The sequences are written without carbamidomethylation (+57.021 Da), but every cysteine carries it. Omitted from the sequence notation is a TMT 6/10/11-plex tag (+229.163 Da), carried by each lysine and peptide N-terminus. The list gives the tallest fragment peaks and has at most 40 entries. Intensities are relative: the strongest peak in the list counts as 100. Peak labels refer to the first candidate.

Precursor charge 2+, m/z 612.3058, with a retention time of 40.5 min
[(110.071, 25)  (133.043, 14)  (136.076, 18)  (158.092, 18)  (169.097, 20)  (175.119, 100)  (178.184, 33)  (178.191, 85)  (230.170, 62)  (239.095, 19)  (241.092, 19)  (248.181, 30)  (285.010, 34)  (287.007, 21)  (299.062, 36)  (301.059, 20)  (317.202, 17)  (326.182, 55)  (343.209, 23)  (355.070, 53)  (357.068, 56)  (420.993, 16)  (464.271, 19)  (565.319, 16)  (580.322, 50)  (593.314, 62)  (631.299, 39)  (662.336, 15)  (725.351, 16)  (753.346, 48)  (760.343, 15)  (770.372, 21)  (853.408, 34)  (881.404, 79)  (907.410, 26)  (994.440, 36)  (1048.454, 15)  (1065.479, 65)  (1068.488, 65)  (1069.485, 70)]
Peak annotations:
* 175.119 = y(1)
* 343.209 = y(3)
* 631.299 = y(5)
* 760.343 = y(6)
* 907.410 = y(7)
* 317.202 = b(1)
* 464.271 = b(2)
* 593.314 = b(3)
* 753.346 = b(4)
* 881.404 = b(5)
* 158.092 = y(1)-17
* 326.182 = y(3)-17
* 565.319 = a(3)
* 725.351 = a(4)
* 853.408 = a(5)
* 133.043 = imm C(cam)
* 230.170 = tag ion
Best candidate: SFECQPAR
Est. probability: 0.99
Calculated mass: 1222.5967 Da
Cleavages seen: 6 of 7
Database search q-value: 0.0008
Protein match: Collagen alpha-1(VI) chain (COL6A1, P12109)
Residues: 249-256
Organism: Homo sapiens
Observed mass: 1222.597 Da
Cleavage: one end was not made by the enzyme

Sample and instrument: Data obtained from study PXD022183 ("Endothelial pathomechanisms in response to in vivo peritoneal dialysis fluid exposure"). Material from Homo sapiens was analysed. Proteolytic enzyme: trypsin. Instrument used: Q Exactive. Fragmentation used: HCD.